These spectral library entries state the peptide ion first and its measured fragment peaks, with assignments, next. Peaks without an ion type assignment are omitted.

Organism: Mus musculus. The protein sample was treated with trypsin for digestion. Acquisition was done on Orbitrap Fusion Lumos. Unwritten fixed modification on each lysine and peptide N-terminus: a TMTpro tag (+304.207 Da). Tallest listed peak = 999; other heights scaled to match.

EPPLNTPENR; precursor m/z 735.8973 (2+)
Masse 158.092 Int. 27 (y1-NH3); Masse 175.118 Int. 133 (y1);
Masse 227.102 Int. 24 (internal PE); Masse 272.135 Int. 59 (y2-NH3);
Masse 289.161 Int. 174 (y2); Masse 305.214 Int. 99 (intact tag);
Masse 341.145 Int. 23 (internal PEN); Masse 406.261 Int. 164 (a1);
Masse 422.239 Int. 70 (internal PPLN); Masse 434.256 Int. 513 (b1);
Masse 498.229 Int. 86 (y4-NH3); Masse 515.256 Int. 129 (y4);
Masse 523.287 Int. 74 (internal PPLNT); Masse 531.309 Int. 49 (b2);
Masse 616.304 Int. 46 (y5); Masse 713.319 Int. 30 (y6-NH3);
Masse 713.449 Int. 20 (a4); Masse 730.345 Int. 52 (y6);
Masse 741.445 Int. 50 (b4); Masse 843.429 Int. 26 (y7);
Masse 855.487 Int. 42 (b5); Masse 940.482 Int. 113 (y8);
Masse 956.533 Int. 31 (b6); Masse 1019.523 Int. 38 (y9-H2O);
Masse 1020.508 Int. 168 (y9-NH3); Masse 1037.533 Int. 999 (y9)
How sure: 99%